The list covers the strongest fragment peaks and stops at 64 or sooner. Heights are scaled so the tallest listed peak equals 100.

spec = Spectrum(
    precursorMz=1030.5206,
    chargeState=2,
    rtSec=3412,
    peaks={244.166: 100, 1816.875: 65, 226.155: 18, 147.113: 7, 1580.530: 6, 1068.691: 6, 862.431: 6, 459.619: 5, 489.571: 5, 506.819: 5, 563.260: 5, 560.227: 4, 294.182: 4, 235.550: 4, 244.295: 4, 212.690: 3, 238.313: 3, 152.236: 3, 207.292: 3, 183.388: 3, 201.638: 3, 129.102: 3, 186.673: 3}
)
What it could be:
* SDLTRPAGTALDTTGPFDPK [tentative]
Peak labels: 129.102 y1-18, 147.113 y1, 226.155 y2-18, 244.166 y2, 862.431 y8, 1816.875 b18

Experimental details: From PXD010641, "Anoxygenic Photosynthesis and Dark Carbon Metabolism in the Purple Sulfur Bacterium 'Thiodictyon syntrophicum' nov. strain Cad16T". Sample: Candidatus Thiodictyon syntrophicum str. Cad16. Conditions of this sample: strain: Cad16T; genome: GCA_002813775.1; material: cells from in situ dialysis bag culture; medium: autotrophic Pfennig's medium II; setting: Lake Cadagno chemocline, in situ. Proteins were proteolysed with trypsin. Spectra from Q Exactive, fragmentation method HCD.